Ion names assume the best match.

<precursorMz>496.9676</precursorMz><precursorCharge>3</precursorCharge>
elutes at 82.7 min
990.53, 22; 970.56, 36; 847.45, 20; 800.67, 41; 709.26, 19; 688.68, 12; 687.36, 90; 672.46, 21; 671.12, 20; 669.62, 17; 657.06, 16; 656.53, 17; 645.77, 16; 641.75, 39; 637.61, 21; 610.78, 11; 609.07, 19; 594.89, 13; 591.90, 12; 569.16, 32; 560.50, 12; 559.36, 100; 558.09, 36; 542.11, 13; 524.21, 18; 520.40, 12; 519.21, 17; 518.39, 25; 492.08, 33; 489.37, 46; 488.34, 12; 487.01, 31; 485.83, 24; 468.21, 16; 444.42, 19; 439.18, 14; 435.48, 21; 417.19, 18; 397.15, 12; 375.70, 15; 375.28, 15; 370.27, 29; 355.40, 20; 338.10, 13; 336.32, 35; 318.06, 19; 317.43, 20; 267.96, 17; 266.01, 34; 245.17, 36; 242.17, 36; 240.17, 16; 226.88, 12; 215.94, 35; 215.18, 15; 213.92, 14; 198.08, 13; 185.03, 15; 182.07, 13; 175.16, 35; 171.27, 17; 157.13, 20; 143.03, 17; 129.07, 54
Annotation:
- y1+, 175.16
- y3+, 375.28
- y4+, 488.34
- y5+, 559.36
- y6+, 687.36
- y7+, 800.67
- y9+, 970.56
- y9++, 485.83
- y11++, 594.89
- y11+++, 397.15
- y12++, 645.77
- b11++, 558.09
- y1-H2O+, 157.13
- b2-H2O+, 182.07
- b7-H2O++, 336.32
- y5+ 13C, 560.50
Call: QATAFGLLKAILSR (0.99)
Modifications: none | Elemental formula: C68H117N19O18 | Theoretical neutral mass: 1487.8824 Da | Error: -1.0 ppm | Share of listed intensity explained: 33% | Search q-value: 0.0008

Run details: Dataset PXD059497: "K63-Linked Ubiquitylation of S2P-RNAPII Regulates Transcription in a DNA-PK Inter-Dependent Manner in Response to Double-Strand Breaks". The specimen is from Homo sapiens. Sample details: strain: U2OS; material: cell lysate immunoprecipitate; treatment: neocarzinostatin; time: 30 min; antibody: S2P-RNAPII; extract: immunoprecipitation, on-bead digestion. Peptides were produced with trypsin as the protease. Instrument: Orbitrap Fusion Lumos; fragmentation: HCD. Fragments were measured at unit resolution, so match them within 0.5 m/z.